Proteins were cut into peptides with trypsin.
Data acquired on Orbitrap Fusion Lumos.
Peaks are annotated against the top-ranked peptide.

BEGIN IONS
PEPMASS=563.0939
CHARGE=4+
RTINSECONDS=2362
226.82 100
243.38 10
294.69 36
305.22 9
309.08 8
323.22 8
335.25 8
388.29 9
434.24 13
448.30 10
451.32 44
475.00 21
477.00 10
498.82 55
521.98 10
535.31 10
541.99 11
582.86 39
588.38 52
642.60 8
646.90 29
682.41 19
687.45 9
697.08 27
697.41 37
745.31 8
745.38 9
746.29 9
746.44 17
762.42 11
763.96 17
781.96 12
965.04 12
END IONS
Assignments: 294.69 is y2^2, 305.22 is cleaved tag, 448.30 is b3^2, 451.32 is y1, 498.82 is b4^2, 582.86 is b6^2, 588.38 is y2, 646.90 is b7^2, 682.41 is b8^2, 687.45 is y3, 746.44 is b9^2, 781.96 is b10^2
Peptide call: (+304.21)-K(+304.21)SATPAQAQAVHK(+304.21)
Certainty: 0.99
Elemental formula: C81[13C]21H172N22[15N]6O27
Bond coverage: 9 of 12
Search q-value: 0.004
Neutral mass: 2248.346 Da
Residues whose order the peaks leave open: K1-A3, P5-A6